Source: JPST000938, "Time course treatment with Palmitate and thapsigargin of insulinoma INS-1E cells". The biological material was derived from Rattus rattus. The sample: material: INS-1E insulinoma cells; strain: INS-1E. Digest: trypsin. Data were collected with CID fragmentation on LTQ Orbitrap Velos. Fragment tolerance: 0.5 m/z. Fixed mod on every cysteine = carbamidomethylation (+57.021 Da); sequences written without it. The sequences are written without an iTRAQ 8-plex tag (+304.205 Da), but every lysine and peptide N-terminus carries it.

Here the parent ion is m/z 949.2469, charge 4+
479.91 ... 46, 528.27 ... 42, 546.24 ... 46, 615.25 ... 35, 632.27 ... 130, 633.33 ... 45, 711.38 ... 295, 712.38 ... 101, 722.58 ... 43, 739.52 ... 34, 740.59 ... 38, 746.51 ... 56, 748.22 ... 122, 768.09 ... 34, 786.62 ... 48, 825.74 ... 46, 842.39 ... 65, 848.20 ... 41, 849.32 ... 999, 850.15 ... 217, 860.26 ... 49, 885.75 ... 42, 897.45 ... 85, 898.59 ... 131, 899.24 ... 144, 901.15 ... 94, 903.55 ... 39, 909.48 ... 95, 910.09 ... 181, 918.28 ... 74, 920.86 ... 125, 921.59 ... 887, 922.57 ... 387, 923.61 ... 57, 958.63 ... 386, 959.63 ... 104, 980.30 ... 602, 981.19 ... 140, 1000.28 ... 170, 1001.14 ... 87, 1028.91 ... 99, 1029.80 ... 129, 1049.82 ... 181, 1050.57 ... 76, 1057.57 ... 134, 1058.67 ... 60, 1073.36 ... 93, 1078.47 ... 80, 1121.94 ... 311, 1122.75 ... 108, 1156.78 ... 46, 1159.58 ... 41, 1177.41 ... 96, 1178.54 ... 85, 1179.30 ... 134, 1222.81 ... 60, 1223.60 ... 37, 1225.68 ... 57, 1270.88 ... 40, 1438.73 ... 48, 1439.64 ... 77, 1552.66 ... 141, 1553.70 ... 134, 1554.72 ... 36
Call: DYQPLP(+15.99)GMSENPSVYVPGVVSTVVPDSAHK
Confidence in the match: fairly high, 90%
Also possible: DYQPLPGM(+15.99)SENPSVYVPGVVSTVVPDSAHK (very low, 10%)
Modifications: oxidation on P6
Chemical formula: C155[13C]14H265N41[15N]2O53S
Calculated mass: 3792.9494 Da
Precursor mass error: +2.4 ppm
Share of listed intensity explained: 68%
Bonds covered: 17 of 29
Precursor neutral mass: 3792.958 Da
Peptide ends: one end was not made by the enzyme
Peaks accounted for (first sequence): 849.32: y14++, 921.59: b5+, 980.30: y16++, 922.57: b5+ iso1, 958.63: y6+, 1121.94: y19++, 711.38: b3+, 1049.82: b16++, 1000.28: b15++, 1552.66: b11+, 1057.57: y7+, 1553.70: b11+ iso1, 898.59: y15++, 1029.80: y17++, 920.86: y24+++, 748.22: y19+++, 959.63: y6+ iso1, 712.38: b3+ iso1, 1073.36: y18++, 1222.81: b8+, 1058.67: y7+ iso1, 1225.68: b20++, 746.51: y4+, 1438.73: b10+, 1156.78: y8+, 479.91: y6++, 722.58: y11++, 903.55: b5-H2O+